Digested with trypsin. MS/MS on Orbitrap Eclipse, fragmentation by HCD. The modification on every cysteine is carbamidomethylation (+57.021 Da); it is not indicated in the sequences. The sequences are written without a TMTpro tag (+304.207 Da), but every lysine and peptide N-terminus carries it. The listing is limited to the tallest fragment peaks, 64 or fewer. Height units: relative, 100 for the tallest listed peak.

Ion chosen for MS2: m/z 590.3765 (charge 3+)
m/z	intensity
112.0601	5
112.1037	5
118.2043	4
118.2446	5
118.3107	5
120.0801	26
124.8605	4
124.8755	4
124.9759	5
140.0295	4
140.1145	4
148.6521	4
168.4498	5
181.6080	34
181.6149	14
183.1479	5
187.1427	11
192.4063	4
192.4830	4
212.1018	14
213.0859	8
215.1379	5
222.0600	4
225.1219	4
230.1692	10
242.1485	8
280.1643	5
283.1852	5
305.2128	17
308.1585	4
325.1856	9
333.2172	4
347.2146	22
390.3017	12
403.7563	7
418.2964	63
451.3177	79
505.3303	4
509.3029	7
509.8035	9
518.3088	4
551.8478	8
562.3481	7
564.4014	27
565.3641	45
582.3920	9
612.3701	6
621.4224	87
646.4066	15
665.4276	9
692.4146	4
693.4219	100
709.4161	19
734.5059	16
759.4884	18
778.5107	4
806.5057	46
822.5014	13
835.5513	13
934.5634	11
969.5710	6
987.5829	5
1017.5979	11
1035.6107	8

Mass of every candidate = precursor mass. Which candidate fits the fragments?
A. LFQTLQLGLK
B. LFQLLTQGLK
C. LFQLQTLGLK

Candidate C. Number of matched b and y ions: 8 for A, 7 for B and 11 for C.

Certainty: confident
Marked peaks:
451.3177: y1
564.4014: y2
621.4224: y3
734.5059: y4
835.5513: y5
418.2964: b1
565.3641: b2
693.4219: b3
806.5057: b4
934.5634: b5
1035.6107: b6
1017.5979: b6-H2O
390.3017: a1
665.4276: a3
778.5107: a4
187.1427: int TL-CO
215.1379: int TL
242.1485: int QL
120.0801: F immonium
305.2128: tag ion